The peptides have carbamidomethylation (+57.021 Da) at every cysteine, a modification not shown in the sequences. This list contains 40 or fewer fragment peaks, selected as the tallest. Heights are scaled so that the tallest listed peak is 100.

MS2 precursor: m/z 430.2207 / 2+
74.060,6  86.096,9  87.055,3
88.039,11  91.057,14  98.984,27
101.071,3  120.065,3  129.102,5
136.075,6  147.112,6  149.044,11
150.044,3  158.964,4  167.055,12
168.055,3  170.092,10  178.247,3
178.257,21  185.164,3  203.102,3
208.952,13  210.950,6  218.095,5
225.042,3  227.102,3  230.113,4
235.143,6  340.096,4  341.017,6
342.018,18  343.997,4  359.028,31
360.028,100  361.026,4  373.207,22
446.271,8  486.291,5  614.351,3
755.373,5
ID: NMQIPEK
Probability correct: 0.70
Precursor neutral mass: 858.427 Da
Fragment matches: y1 +K = 147.112; y3 +PE = 373.207; y4 +I = 486.291; y5 +Q = 614.351; y1-H2O = 129.102; a1 = 87.055; a2 = 218.095; immonium L/I = 86.096; immonium Q = 101.071

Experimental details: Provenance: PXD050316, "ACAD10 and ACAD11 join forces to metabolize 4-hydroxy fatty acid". Organism of origin: Homo sapiens. Sample conditions: material: cell lysate affinity pull-down; extract: anti-HA pull-down. The proteins underwent trypsin digestion. These are HCD spectra acquired on Orbitrap Fusion Lumos.